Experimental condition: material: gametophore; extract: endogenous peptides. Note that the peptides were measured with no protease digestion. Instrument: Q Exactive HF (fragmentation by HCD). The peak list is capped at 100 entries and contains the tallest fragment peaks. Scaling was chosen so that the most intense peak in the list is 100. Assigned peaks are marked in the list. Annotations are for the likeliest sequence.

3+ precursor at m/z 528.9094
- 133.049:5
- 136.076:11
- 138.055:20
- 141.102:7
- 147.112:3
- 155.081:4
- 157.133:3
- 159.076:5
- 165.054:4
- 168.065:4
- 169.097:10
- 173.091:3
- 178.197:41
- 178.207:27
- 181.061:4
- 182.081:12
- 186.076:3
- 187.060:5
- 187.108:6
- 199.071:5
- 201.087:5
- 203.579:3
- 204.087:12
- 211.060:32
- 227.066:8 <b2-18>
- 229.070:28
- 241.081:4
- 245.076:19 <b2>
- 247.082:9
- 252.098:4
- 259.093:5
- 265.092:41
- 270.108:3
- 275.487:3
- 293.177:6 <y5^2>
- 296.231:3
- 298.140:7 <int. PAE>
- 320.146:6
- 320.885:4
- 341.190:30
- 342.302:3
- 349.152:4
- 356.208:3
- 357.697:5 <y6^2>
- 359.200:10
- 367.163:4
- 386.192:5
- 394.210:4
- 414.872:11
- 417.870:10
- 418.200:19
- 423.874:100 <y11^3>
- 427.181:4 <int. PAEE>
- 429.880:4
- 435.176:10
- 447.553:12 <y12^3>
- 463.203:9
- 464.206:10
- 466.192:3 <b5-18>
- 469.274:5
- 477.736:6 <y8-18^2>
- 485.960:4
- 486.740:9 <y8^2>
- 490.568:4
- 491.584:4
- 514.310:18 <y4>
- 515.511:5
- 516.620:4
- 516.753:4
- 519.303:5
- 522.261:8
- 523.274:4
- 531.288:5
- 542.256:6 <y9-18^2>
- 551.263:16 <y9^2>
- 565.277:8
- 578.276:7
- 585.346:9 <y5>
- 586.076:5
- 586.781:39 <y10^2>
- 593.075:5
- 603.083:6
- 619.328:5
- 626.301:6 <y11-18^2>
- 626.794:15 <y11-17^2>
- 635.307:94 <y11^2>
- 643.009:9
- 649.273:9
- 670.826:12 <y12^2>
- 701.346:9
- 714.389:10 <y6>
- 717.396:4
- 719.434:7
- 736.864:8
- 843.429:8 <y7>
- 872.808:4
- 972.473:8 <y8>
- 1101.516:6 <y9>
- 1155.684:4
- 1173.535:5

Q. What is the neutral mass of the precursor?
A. Computed: 1583.706 Da. Method: (m/z − 1.00728) × 3.

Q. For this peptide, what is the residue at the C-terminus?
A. It is asparagine (N).

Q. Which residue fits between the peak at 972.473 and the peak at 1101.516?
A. The gap comes to 129.043. The residue that fits is glutamate (E), residue mass 129.043.

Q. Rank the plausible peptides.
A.
1) EDAPAEEEEAPRKN: secure, 99%